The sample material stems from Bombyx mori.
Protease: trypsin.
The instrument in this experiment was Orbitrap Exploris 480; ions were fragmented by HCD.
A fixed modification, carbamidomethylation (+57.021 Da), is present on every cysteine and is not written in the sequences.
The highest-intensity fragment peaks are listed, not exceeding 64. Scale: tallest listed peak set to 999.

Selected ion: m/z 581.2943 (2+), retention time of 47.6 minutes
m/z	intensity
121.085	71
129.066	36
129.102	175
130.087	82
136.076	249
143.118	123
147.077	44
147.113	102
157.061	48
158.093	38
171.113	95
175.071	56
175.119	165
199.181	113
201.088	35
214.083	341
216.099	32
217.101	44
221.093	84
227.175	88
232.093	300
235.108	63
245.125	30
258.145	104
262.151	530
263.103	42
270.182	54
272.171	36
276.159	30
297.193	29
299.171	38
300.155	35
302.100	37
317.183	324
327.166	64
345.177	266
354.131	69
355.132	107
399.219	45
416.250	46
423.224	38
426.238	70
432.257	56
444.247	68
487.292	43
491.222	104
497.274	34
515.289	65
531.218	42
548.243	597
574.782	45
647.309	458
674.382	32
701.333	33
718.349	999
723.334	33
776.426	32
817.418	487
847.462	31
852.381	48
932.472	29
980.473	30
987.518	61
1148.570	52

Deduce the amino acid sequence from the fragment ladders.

Precursor m/z 581.2943, charge 2+, neutral mass 1160.574 Da.

y fragments, read from the C-terminus, starting with one water and one proton (19.018):
y1 175.119: +156.101 = R
y2 262.151: +87.032 = S
y? 491.222: +229.071 = a gap consistent with D + N
y? 548.243: +57.021 = G
y? 647.309: +99.066 = V
y? 718.349: +71.040 = A
y? 817.418: +99.069 = V
y? 987.518: +170.100 = a gap consistent with A + V, or G + L/I
From the last y ion to the intact peptide (MH+): 174.06 = a mass that would fit S + S

From the N-terminus, the b series, with one proton (1.007) as its origin:
b2 175.071: +174.064 = a mass that would fit S + S
b3 232.093: +57.022 = G
b4 345.177: +113.084 = L/I
b5 444.247: +99.070 = V

From these steps alone: [174.064 Da]GLVAVG[229.071 Da]SR. L is written for L/I.

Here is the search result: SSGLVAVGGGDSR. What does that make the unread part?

174.064 Da is SS, whose residues add up to 174.064.
229.071 Da is GGD, whose residues add up to 229.070.
Whole peptide: calculated 1160.579 Da, measured 1160.574.

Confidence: very strong, 99%
Identified fragments:
- y1, 175.12
- y2, 262.15
- y5, 491.22
- y6, 548.24
- y7, 647.31
- y8, 718.35
- y9, 817.42
- y11, 987.52
- b2, 175.07
- b3, 232.09
- b4, 345.18
- b5, 444.25
- y1-NH3, 158.09
- y2-NH3, 245.13
- y6-NH3, 531.22
- b2-H2O, 157.06
- b3-H2O, 214.08
- b4-H2O, 327.17
- b5-H2O, 426.24
- b6-H2O, 497.27
- a2, 147.08
- a4, 317.18
- a5, 416.25
- internal-GL-CO, 143.12
- internal-GL, 171.11
- internal-SGL, 258.15
- internal-GLV, 270.18
Likely interfering peptide: FDDTNPAKENADFEK (3+, m/z 580.93): y1 147.11, b2 263.10, y3 423.22, y6 723.33, y7 852.38, y8 980.47